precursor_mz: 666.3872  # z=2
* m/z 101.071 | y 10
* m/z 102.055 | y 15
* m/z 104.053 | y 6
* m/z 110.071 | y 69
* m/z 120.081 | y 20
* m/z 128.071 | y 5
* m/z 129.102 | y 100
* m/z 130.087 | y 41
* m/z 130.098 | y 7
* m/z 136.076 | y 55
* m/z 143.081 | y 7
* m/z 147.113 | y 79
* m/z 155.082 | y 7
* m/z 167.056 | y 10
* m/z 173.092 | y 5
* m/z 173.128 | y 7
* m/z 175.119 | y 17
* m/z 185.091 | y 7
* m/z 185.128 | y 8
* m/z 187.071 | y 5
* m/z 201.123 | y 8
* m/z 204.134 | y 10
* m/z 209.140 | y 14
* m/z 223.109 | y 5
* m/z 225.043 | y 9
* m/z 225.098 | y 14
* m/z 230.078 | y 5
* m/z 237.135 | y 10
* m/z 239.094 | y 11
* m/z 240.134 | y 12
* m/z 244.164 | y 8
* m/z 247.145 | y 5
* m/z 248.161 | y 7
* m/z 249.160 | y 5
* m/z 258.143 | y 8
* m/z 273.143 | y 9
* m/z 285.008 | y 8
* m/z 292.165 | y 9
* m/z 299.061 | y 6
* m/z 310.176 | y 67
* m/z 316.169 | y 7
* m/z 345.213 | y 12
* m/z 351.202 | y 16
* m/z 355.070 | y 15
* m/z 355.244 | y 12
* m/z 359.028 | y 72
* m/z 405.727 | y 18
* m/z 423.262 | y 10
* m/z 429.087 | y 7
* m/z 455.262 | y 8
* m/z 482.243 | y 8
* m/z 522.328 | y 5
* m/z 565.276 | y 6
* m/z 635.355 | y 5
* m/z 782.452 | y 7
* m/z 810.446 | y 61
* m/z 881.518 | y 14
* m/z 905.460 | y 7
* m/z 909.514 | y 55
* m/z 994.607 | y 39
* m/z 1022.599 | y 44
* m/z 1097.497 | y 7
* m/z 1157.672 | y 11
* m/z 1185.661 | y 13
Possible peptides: {"VVRPGTAEVIYK": "90%"}
Elemental formula: C61H102N16O17 | Intensity explained: 57% | Cleavages seen: 5 of 11 | Measured neutral mass: 1330.760 Da
Ion assignments:
- E immonium, 102.055
- y1-18, 129.102
- y1-17, 130.087
- Y immonium, 136.076
- y1, 147.113
- y2-18, 292.165
- y2, 310.176
- b3, 355.244
- b8^2+, 405.727
- y3, 423.262
- b9^2+, 455.262
- y4, 522.328
- a8, 782.452
- b8, 810.446
- a9, 881.518
- b9, 909.514
- a10, 994.607
- b10, 1022.599
- a11, 1157.672
- b11, 1185.661

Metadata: Sample source (organism): Drosophila melanogaster. Proteolysis was carried out with trypsin. Recorded with HCD fragmentation (instrument: Q Exactive).